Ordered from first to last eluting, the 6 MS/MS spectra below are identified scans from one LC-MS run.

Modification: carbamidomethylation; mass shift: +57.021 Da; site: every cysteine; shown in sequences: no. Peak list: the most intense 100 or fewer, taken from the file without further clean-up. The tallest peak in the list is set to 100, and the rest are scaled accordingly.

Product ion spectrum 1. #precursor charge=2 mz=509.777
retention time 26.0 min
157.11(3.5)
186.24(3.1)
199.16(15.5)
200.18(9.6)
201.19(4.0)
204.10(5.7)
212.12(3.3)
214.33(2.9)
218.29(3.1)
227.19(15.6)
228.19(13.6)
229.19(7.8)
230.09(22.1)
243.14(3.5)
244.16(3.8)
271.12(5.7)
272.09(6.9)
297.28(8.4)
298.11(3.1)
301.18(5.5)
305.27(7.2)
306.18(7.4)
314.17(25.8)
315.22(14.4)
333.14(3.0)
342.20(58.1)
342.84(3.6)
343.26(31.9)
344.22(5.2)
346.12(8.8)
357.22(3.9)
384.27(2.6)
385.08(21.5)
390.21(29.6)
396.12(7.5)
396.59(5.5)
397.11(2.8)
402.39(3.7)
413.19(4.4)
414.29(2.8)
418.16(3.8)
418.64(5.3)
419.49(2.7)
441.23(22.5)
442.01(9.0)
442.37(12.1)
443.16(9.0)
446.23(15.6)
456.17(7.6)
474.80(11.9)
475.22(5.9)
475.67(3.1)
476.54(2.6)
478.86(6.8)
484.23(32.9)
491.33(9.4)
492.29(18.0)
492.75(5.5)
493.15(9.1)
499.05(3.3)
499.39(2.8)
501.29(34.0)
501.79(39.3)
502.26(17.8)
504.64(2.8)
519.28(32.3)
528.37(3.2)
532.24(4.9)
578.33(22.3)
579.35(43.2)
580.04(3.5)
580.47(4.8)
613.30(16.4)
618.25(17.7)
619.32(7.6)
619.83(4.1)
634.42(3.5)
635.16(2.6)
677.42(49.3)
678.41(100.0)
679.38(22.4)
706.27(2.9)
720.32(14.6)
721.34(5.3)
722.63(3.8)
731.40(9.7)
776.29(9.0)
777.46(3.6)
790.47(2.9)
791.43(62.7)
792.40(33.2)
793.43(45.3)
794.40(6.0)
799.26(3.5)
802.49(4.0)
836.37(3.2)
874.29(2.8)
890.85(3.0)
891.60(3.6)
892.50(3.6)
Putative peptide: AGGGVVSSVSAK, 90%
Assigned peaks: 218.29 [y2] | 305.27 [y3] | 491.33 [y5] | 578.33 [y6] | 677.42 [y7] | 776.29 [y8] | 186.24 [b3] | 243.14 [b4] | 342.20 [b5] | 441.23 [b6] | 528.37 [b7] | 314.17 [a5] | 777.46 [y8 13C]

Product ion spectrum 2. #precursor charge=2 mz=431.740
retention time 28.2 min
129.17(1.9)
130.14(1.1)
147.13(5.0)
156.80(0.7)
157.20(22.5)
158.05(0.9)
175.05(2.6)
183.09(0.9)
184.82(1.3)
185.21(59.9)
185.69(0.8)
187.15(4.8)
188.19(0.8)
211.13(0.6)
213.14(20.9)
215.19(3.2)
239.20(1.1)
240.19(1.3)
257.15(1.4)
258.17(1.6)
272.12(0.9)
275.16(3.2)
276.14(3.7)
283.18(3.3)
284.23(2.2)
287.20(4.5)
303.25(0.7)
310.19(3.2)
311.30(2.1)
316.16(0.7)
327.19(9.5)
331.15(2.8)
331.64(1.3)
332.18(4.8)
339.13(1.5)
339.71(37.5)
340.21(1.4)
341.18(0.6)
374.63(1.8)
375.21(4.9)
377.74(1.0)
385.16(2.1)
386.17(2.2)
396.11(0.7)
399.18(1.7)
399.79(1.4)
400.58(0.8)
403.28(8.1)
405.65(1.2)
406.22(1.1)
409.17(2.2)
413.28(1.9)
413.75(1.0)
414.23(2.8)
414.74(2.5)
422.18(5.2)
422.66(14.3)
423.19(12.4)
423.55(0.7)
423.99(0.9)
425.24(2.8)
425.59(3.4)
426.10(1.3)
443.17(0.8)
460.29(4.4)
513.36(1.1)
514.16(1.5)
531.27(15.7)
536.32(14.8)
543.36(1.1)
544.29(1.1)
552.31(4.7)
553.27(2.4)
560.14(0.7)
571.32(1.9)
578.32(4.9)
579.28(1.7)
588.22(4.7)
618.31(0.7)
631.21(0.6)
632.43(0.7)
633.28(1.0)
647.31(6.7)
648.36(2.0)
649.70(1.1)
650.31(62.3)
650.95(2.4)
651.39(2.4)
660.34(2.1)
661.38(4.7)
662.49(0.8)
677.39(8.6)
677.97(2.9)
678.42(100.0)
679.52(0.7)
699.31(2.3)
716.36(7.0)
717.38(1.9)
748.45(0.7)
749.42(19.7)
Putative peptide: LAFQQQK, 99%
Assigned peaks: 147.13 [y1] | 275.16 [y2] | 403.28 [y3] | 531.27 [y4] | 678.42 [y5] | 339.71 [y5^2] | 749.42 [y6] | 375.21 [y6^2] | 185.21 [b2] | 332.18 [b3] | 460.29 [b4] | 716.36 [b6] | 660.34 [y5-H2O] | 661.38 [y5-NH3] | 699.31 [b6-NH3] | 157.20 [a2] | 422.66 [precursor-H2O^2] | 662.49 [y5-NH3 13C] | 679.52 [y5 13C] | 717.38 [b6 13C]

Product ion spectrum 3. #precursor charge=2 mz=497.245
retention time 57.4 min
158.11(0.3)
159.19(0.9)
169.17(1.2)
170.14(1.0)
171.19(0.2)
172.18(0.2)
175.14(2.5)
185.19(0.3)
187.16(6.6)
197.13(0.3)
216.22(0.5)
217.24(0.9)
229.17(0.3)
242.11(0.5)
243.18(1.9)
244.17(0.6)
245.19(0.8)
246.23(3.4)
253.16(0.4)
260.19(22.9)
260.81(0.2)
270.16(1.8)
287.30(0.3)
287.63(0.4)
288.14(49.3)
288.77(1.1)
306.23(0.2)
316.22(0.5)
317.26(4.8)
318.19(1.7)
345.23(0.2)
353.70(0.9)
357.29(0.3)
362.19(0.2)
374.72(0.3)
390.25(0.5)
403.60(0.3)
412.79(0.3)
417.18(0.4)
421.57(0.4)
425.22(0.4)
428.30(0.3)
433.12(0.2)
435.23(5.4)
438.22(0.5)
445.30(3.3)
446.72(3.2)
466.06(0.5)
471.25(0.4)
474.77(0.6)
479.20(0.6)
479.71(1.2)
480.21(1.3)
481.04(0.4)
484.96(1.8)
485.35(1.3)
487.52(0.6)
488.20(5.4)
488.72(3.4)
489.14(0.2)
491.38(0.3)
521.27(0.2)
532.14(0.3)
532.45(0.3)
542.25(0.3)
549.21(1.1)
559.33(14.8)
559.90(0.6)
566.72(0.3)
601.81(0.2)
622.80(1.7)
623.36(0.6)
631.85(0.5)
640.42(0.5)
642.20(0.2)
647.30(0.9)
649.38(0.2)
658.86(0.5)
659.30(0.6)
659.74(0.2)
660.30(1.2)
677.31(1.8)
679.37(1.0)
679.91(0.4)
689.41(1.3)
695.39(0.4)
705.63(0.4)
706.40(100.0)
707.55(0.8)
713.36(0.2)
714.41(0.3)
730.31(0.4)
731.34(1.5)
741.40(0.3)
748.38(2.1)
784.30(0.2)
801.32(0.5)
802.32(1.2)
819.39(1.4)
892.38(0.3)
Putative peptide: TWFNQAAR, 99%
Assigned peaks: 175.14 [y1] | 246.23 [y2] | 317.26 [y3] | 445.30 [y4] | 559.33 [y5] | 706.40 [y6] | 446.72 [y7^2] | 288.14 [b2] | 435.23 [b3] | 748.38 [b6] | 260.19 [a2] | 488.20 [precursor-H2O^2] | 707.55 [y6 13C]

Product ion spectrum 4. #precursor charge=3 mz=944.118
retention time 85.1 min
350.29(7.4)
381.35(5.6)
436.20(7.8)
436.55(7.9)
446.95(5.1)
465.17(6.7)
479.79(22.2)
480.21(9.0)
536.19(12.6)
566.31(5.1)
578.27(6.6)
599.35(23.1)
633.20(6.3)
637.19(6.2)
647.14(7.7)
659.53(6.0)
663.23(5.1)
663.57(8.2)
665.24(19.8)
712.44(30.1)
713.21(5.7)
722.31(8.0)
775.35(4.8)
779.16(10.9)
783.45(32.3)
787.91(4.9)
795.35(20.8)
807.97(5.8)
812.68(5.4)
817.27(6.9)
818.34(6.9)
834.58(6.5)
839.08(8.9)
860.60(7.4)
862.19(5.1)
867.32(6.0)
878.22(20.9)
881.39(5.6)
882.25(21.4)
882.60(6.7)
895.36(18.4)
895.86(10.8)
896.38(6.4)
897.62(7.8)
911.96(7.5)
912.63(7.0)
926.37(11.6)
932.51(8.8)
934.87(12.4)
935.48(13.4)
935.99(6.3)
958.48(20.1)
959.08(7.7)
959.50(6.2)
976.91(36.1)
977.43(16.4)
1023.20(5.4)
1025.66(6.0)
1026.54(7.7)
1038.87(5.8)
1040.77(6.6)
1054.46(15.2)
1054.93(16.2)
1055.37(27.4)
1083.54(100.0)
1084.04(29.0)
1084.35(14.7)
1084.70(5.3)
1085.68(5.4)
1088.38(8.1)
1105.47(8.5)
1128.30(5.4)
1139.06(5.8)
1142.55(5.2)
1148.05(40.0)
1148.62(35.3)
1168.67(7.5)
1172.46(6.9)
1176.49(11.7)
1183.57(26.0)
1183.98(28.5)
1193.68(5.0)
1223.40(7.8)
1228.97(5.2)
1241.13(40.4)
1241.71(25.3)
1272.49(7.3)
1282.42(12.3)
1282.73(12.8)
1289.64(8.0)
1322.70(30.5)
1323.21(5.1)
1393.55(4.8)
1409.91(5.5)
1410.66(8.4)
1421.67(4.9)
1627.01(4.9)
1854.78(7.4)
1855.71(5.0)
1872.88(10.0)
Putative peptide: GEYDAEGGVYSLTLSQTTPPTPGQPHK, 99%
Assigned peaks: 381.35 [y3] | 566.31 [y5] | 958.48 [y9] | 479.79 [y9^2] | 795.35 [y15^2] | 895.36 [y17^2] | 976.91 [y18^2] | 1026.54 [y19^2] | 1055.37 [y20^2] | 1083.54 [y21^2] | 1148.05 [y22^2] | 1183.98 [y23^2] | 1241.13 [y24^2] | 1322.70 [y25^2] | 882.25 [y25^3] | 350.29 [b3] | 465.17 [b4] | 536.19 [b5] | 665.24 [b6] | 722.31 [b7] | 779.16 [b8] | 878.22 [b9] | 1128.30 [b11] | 1872.88 [b18] | 1142.55 [y11-H2O] | 647.14 [b6-H2O] | 1854.78 [b18-H2O] | 1855.71 [b18-H2O 13C]

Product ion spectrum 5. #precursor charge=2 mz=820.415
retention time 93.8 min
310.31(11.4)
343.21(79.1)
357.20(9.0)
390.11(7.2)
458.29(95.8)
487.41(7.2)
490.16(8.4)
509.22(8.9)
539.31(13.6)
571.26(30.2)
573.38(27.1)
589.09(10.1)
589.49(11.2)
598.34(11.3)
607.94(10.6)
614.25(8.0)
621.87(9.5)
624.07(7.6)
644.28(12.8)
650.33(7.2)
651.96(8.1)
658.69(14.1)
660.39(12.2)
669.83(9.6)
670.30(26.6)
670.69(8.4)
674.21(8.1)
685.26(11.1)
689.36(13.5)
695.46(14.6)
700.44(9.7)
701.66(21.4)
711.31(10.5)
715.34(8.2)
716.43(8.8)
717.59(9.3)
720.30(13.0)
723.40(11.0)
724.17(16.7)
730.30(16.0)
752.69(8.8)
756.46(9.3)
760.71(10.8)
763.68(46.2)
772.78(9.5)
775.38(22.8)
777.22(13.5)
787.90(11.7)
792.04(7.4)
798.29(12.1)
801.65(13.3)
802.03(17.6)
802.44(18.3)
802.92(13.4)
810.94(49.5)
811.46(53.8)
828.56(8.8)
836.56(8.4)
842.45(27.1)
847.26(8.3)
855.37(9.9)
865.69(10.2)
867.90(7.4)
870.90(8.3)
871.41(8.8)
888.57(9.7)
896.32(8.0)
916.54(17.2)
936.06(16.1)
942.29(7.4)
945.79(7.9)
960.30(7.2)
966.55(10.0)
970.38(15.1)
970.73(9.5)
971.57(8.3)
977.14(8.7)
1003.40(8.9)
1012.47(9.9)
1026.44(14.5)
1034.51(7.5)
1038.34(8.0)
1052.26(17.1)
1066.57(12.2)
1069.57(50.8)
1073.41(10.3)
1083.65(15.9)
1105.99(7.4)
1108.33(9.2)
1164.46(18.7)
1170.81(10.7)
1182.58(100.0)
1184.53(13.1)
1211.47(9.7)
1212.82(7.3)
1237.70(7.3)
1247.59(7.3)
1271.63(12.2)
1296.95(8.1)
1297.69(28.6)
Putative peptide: [Acetyl]-ASPATSLQGDVLDPAR, 99%
Assigned peaks: 343.21 [y3] | 458.29 [y4] | 571.26 [y5] | 842.45 [y8] | 1083.65 [y10] | 1271.63 [y12] | 763.68 [y15^2] | 798.29 [b8] | 855.37 [b9] | 1069.57 [b11] | 1182.58 [b12] | 1297.69 [b13] | 539.31 [b6-H2O] | 670.30 [b7 or y6] | 970.38 [b10 or y9] | 811.46 [precursor-H2O^2]

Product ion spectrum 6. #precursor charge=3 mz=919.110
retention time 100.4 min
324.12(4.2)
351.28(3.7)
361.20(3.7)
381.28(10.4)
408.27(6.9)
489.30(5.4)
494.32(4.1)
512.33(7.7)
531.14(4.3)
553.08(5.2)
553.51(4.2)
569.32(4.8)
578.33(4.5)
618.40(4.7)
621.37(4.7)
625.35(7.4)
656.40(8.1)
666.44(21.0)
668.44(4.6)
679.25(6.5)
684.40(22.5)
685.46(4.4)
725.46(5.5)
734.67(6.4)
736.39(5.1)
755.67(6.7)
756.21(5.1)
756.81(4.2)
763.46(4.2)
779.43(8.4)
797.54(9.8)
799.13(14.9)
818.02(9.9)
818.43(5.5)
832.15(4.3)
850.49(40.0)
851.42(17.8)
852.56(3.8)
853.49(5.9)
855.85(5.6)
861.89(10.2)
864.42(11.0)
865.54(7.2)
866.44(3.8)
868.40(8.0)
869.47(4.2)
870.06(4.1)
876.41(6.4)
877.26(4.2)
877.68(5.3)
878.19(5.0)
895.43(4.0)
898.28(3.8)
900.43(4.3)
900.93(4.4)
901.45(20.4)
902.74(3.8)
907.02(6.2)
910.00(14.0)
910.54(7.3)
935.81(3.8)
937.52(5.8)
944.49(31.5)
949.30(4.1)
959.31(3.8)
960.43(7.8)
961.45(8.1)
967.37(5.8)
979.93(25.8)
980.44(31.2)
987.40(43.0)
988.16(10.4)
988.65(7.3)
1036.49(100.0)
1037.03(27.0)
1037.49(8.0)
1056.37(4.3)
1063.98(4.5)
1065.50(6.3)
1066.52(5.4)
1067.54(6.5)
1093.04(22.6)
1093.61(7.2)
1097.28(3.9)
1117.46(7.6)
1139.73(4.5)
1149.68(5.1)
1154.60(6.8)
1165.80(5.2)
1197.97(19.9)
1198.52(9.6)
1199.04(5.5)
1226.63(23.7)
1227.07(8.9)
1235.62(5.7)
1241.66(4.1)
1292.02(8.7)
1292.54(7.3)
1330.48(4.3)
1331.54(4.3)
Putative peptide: ATMGPLIIACSEGGTSIEDLAASHPEK, 99%
Assigned peaks: 668.44 [y6] | 967.37 [y9] | 864.42 [y17^2] | 944.49 [y18^2] | 980.44 [y19^2] | 1036.49 [y20^2] | 1093.04 [y21^2] | 1149.68 [y22^2] | 1197.97 [y23^2] | 799.13 [y23^3] | 1227.07 [y24^2] | 1292.02 [y25^2] | 861.89 [y25^3] | 361.20 [b4] | 684.40 [b7] | 797.54 [b8] | 868.40 [b9] | 666.44 [b7-H2O] | 779.43 [b8-H2O] | 850.49 [b9-H2O] | 656.40 [a7] | 685.46 [b7 13C] | 851.42 [b9-H2O 13C] | 869.47 [b9 13C]

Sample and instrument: Derived from Prymnesium parvum. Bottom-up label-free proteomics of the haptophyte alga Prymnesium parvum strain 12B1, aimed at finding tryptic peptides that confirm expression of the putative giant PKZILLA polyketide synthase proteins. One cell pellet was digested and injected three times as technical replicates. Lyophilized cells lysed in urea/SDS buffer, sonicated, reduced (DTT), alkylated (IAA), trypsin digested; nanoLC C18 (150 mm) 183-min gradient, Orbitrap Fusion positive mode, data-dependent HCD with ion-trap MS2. The sample: strain: 12B1; material: lyophilized cell pellet; extract: tryptic peptides (urea/SDS lysate). Proteins were proteolysed with trypsin. Instrument = Orbitrap Fusion; fragmentation = CID. Fragments were measured at unit resolution, so match them within 0.5 m/z.